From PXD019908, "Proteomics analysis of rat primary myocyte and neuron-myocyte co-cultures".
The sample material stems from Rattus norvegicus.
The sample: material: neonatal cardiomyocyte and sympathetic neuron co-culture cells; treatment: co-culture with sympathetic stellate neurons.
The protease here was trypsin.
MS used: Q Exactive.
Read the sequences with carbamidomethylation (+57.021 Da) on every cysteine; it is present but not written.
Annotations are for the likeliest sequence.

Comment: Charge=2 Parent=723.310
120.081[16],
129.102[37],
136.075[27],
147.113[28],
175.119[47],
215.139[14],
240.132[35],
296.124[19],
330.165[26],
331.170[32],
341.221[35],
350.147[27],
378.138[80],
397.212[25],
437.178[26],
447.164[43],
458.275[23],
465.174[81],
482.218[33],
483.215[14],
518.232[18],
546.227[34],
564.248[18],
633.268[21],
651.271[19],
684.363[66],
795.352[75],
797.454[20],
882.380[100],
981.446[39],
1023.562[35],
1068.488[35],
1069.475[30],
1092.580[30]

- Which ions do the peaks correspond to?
  175.119 (y1 +R), 482.218 (y3 +FC), 795.352 (y6 +PTD), 882.380 (y7 +S), 981.446 (y8 +V), 1068.488 (y9 +S), 378.138 (b3 +(-17.03)-QEH), 465.174 (b4 +S), 564.248 (b5 +V), 651.271 (b6 +S), 447.164 (b4-H2O), 546.227 (b5-H2O), 633.268 (b6-H2O), 350.147 (a3), 437.178 (a4), 120.081 (imm F)

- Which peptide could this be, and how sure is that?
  {"(-17.03)-QEHSVSPTDFCR": "99%"}

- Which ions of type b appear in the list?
  b3, b4, b5 and b6.

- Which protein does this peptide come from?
  Mitochondrial Rho GTPase (Rhot1, A1L1L6), residues 549 to 560.

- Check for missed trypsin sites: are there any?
  It has none.